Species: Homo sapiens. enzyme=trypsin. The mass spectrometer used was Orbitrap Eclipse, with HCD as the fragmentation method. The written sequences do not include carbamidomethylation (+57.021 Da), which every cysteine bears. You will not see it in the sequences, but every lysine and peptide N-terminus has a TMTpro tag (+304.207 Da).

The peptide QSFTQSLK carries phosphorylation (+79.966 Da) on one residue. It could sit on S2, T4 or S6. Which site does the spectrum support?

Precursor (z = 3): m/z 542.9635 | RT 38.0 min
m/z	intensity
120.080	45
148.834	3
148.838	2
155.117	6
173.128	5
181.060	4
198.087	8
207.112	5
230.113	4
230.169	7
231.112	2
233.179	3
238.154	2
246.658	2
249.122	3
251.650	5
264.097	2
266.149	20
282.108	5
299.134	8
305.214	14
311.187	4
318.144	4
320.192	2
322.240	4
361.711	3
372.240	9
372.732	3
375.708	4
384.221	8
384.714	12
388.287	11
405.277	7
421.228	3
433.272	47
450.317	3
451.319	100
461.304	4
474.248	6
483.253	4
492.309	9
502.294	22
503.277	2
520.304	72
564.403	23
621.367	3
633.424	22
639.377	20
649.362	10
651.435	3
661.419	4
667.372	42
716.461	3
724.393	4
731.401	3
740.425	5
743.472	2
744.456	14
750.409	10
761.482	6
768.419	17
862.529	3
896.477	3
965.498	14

A fit to y3 at 731.401, b4 at 768.419 and b5 at 896.477 is obtained with S6 and not with T4. It is S6, and not S2, that fits b2 at 520.304, b3 at 667.372 and b4 at 768.419. S6 bears the modification, and the peptide is QSFTQS[+79.9663]LK.

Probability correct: 99%
Peaks accounted for: 120.080 imm. F | 230.113 int(TQ) | 231.112 int(FT-H2O) | 249.122 int(FT) | 305.214 tag ion | 405.277 a1 | 421.228 y4-H2O^2 | 433.272 b1 | 451.319 y1 | 492.309 a2 | 502.294 b2-H2O | 503.277 b2-NH3 | 520.304 b2 | 564.403 y2 | 633.424 y3-H3PO4 | 639.377 a3 | 649.362 b3-H2O | 667.372 b3 | 731.401 y3 | 740.425 a4 | 750.409 b4-H2O | 761.482 y4-H3PO4 | 768.419 b4 | 862.529 y5-H3PO4 | 896.477 b5 | 965.498 b6-H3PO4